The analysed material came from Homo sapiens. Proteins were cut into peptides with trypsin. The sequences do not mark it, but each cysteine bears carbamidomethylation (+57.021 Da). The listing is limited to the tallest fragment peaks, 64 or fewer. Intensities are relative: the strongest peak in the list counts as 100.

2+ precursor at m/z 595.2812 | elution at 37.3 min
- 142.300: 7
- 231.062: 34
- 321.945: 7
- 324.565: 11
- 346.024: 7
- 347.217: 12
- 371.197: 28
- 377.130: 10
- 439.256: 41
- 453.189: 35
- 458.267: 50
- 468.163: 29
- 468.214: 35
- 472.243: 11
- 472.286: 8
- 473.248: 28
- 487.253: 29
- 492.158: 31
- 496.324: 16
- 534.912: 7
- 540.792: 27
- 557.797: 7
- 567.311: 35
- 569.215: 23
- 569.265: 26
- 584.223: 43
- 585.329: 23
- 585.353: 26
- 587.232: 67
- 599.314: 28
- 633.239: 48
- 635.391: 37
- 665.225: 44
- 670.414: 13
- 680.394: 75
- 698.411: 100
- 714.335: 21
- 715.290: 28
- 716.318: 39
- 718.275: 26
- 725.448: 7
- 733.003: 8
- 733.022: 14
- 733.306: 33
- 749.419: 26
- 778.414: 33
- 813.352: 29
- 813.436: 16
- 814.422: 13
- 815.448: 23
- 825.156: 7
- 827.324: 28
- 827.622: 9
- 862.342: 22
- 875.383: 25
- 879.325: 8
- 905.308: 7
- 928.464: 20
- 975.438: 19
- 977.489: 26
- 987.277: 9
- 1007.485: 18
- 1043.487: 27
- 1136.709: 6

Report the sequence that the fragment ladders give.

The 2+ precursor at m/z 595.2812 corresponds to a neutral mass of 1188.548 Da.

In the y series, reading runs from the C-terminus and begins at water plus a proton (19.018):
y? 377.130: +358.112 = an open gap
y? 492.158: +115.028 = D
y? 733.306: +241.148 = possibly L/I + Q
y? 862.342: +129.036 = E
y? 975.438: +113.096 = L/I
Final y -> MH+: 214.12 = possibly L/I + T

b-ion ladder, read starting at the N-terminus, from a single proton (1.007):
b? 585.329: +584.322 = an open gap
b? 698.411: +113.082 = L/I
b? 813.436: +115.025 = D
b? 928.464: +115.028 = D
b? 1043.487: +115.023 = D
From the final b ion to the full peptide (MH+, water subtracted): 128.06 = Q

Between the cleavages of b 585.329 and y 733.306, by the precursor mass: 128.07 = Q

These singly charged ions give only part of the sequence: <gap 214.12>LEQLDDDQ. L = Leu or Ile.

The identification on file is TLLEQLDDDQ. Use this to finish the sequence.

TL weighs 214.132, for the gap of 214.12.
Total: 1188.551 Da calculated, 1188.548 Da from the precursor.

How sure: almost certain
Peaks accounted for:
377.130 y3
439.256 b4-H2O
492.158 y4
567.311 b5-H2O
585.329 b5
587.232 y5-H2O
670.414 a6
680.394 b6-H2O
698.411 b6
715.290 y6-H2O
733.306 y6
813.436 b7
862.342 y7
928.464 b8
975.438 y8
1043.487 b9